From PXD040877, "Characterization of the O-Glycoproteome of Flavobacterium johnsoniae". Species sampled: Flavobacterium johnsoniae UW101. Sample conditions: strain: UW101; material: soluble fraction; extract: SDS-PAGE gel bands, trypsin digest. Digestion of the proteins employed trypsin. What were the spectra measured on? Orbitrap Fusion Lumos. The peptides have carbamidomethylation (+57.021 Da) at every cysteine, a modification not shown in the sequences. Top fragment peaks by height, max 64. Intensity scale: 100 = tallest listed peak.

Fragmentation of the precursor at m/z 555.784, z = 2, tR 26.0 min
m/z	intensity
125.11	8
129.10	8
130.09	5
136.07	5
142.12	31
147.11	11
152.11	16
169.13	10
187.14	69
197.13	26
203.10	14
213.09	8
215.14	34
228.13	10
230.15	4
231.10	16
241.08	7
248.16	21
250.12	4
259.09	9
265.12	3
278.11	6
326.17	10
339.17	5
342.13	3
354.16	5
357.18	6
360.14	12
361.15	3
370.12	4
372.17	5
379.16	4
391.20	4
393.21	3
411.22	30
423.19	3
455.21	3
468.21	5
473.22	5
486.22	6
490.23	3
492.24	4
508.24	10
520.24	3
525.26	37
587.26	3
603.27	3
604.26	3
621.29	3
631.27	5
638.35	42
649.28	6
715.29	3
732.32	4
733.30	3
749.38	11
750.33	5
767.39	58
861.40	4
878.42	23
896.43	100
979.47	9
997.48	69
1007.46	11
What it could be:
  LTEELNYTK	0.99
Mods: none
Calculated monoisotopic mass: 1109.5605 Da
Intensity explained: 84%
Bond coverage: 8 of 8
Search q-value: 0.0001
Protein match: Valine--tRNA ligase (valS, A5FHM0)
Protein positions: 820-828
Species: Flavobacterium johnsoniae
Order not shown by the fragments: none
Explained peaks: 896.43 y7+, 997.48 y8+, 187.14 a2+, 767.39 y6+, 638.35 y5+, 525.26 y4+, 215.14 b2+, 411.22 y3+, 197.13 b2-H2O+, 878.42 y7-H2O+, 248.16 y2+, 231.10 internal TE, 203.10 internal TE-CO, 360.14 internal TEE, 147.11 y1+, 749.38 y6-H2O+, 228.13 internal LN, 326.17 b3-H2O+, 508.24 y4-NH3+, 259.09 internal EE, 979.47 y8-H2O+, 213.09 internal TE-H2O, 129.10 y1-H2O+, 241.08 internal EE-H2O, 357.18 internal ELN, 486.22 internal EELN, 278.11 internal NY, 339.17 internal ELN-H2O, 130.09 y1-NH3+, 136.07 Y immonium, 473.22 b4+, 354.16 internal EEL-H2O, 372.17 internal EEL, 250.12 internal NY-CO, 379.16 internal NYT, 492.24 internal LNYT, 391.20 internal LNY, 230.15 y2-H2O+, 393.21 y3-H2O+, 455.21 b4-H2O+, 361.15 internal NYT-H2O, 520.24 internal ELNY, 265.12 internal YT, 342.13 internal TEE-H2O